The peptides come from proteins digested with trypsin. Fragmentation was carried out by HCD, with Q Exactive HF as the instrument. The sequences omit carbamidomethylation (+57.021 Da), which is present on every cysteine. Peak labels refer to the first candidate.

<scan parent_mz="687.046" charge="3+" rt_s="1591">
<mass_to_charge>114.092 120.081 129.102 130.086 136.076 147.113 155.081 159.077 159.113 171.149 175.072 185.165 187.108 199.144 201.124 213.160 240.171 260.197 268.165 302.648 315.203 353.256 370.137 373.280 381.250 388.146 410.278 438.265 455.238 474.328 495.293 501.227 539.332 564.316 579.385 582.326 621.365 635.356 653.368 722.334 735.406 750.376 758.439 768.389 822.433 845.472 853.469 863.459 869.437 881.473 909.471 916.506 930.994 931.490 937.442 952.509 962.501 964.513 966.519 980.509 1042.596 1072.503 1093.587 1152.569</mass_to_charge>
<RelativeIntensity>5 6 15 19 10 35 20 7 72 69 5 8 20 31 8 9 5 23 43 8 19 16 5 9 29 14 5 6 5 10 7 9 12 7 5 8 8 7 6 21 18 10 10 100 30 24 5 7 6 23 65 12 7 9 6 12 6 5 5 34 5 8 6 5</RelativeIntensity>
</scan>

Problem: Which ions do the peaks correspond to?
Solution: 147.113 -> y1 +K; 260.197 -> y2 +L; 373.280 -> y3 +L; 474.328 -> y4 +T; 621.365 -> y5 +M[+15.9949]; 735.406 -> y6 +N; 822.433 -> y7 +S; 909.471 -> y8 +S; 455.238 -> y8++; 980.509 -> y9 +A; 1093.587 -> y10 +L; 930.994 -> y19++; 199.144 -> b2 +VV; 579.385 -> b6; 966.519 -> b11; 129.102 -> y1-H2O; 130.086 -> y1-NH3; 758.439 -> y7-CH4SO; 845.472 -> y8-CH4SO; 916.506 -> y9-CH4SO; 962.501 -> y9-H2O; 171.149 -> a2; 268.165 -> internal PGL; 381.250 -> internal PGLL; 495.293 -> internal PGLLGG; 931.490 -> y19++ iso1

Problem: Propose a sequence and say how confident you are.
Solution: VVPGLLGGSADLASSNM[+15.9949]TLLK, probability 99%

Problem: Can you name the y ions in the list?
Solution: y1, y2, y3, y4, y5, y6, y7, y8, y9, y10 and y19.